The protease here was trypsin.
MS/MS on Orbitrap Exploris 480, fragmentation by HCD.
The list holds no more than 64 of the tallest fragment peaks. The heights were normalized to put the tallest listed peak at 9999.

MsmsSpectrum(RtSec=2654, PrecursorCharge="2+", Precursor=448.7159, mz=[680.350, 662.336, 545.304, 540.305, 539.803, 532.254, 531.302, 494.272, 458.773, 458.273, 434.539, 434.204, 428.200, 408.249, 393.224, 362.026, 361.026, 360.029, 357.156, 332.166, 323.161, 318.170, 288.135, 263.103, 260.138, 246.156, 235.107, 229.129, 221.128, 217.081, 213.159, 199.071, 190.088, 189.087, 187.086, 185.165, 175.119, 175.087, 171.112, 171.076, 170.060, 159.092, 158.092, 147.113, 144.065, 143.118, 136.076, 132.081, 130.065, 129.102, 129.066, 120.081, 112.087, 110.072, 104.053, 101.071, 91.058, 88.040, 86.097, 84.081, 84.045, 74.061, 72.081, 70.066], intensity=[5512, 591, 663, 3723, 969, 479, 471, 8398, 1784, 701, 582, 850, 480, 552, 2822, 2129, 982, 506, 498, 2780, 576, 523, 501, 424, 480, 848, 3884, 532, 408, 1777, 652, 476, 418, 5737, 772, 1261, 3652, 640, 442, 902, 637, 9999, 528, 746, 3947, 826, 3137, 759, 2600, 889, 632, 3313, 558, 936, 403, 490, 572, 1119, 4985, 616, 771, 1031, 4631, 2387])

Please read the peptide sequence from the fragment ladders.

The precursor has m/z 448.7159 and charge 2+, which gives a neutral mass of 895.417 Da.

The y series goes from the C-terminus, and its starting value is water plus a proton (19.018):
y1 175.119: +156.101 = R
y2 246.156: +71.037 = A
y3 393.224: +147.068 = F
y4 494.272: +101.048 = T
y5 680.350: +186.078 = W
From the final y ion to the whole peptide (MH+): 216.07 = a mass that would fit C + L/I, or D + T, or E + S

Together the steps give <216.07>WTFAR, with each open stretch written as its mass.

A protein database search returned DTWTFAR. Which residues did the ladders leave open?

DT accounts for the 216.07 gap (calc. 216.075).
Peptide mass: 895.419 Da (calculated).

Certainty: firm
What each peak is: 175.119 (y1), 246.156 (y2), 393.224 (y3), 494.272 (y4), 680.350 (y5), 217.081 (b2), 158.092 (y1-NH3), 229.129 (y2-NH3), 662.336 (y5-H2O), 332.166 (y5-NH3²⁺), 199.071 (b2-H2O), 88.040 (a1), 189.087 (a2), 260.138 (int TW-CO), 288.135 (int TW), 74.061 (immonium T), 112.087 (immonium R-NH3), 120.081 (immonium F), 159.092 (immonium W), 190.088 (a2 isotope)